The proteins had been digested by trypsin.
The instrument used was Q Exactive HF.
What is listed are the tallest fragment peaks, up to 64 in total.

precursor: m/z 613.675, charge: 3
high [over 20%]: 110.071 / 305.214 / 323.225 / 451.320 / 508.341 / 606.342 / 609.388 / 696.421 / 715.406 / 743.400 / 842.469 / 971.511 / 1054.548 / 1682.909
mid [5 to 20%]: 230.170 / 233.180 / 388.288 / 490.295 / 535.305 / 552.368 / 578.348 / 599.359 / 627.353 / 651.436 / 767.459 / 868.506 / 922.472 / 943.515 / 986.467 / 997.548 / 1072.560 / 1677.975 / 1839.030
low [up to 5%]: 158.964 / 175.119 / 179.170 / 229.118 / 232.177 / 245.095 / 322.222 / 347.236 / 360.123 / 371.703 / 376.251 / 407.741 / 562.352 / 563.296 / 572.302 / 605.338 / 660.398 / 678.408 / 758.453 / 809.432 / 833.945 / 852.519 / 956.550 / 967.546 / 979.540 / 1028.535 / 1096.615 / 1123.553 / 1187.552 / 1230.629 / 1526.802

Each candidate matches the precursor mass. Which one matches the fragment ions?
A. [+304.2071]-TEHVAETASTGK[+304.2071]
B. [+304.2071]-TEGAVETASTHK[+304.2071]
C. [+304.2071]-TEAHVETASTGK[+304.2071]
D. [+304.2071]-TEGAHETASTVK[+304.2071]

Candidate C: [+304.2071]-TEAHVETASTGK[+304.2071].

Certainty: 0.99
Ion assignments: 451.32 [y1], 508.34 [y2], 609.39 [y3], 696.42 [y4], 767.46 [y5], 868.51 [y6], 997.55 [y7], 1096.62 [y8], 535.31 [b2], 606.34 [b3], 743.40 [b4], 842.47 [b5], 971.51 [b6], 1072.56 [b7], 572.30 [b8^2], 1230.63 [b9], 678.41 [y4-18], 979.54 [y7-18], 1054.55 [b7-18], 563.30 [b8-18^2], 578.35 [a3], 715.41 [a4], 943.52 [a6], 229.12 [int. VE], 110.07 [H immonium], 305.21 [cleaved tag]